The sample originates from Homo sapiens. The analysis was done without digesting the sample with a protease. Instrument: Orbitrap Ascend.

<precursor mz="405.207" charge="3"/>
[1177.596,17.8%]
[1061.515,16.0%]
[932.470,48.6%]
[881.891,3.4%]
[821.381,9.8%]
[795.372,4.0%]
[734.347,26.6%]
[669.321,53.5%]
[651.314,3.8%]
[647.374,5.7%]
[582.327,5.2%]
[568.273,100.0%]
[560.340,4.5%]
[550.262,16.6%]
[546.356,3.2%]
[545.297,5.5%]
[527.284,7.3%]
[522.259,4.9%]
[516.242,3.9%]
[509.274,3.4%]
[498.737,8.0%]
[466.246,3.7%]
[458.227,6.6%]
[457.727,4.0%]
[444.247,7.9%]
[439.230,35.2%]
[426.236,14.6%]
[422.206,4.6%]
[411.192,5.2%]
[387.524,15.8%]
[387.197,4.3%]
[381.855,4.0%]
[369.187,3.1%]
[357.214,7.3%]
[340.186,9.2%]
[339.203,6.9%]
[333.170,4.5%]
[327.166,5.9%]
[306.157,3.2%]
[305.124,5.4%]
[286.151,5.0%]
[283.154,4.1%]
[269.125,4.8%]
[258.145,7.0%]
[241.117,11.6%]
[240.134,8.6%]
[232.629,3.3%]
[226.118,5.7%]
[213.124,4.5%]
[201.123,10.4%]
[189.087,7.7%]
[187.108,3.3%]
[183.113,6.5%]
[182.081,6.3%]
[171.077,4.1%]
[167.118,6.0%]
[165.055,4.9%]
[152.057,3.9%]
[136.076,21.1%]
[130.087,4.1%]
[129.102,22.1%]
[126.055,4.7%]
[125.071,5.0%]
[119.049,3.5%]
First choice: KEVSTTERTY (prob. 99%)
PTMs: none; Theoretical neutral mass: 1212.5986 Da; Neutral mass: 1212.599 Da
Peak labels: 136.076 imm(Y), 171.077 int. ST-H2O, 182.081 y1+, 187.108 int. VS, 189.087 int. ST, 240.134 b2-H2O+, 241.117 b2-NH3+, 258.145 b2+, 286.151 int. ER, 339.203 b3-H2O+, 340.186 b3-NH3+, 357.214 b3+, 369.187 int. TER-H2O, 387.197 int. TER, 422.206 y3-NH3+, 426.236 b4-H2O+, 439.230 y3+, 444.247 b4+, 466.246 b8++, 527.284 b5-H2O+, 545.297 b5+, 550.262 y4-H2O+, 568.273 y4+, 651.314 y5-H2O+, 669.321 y5+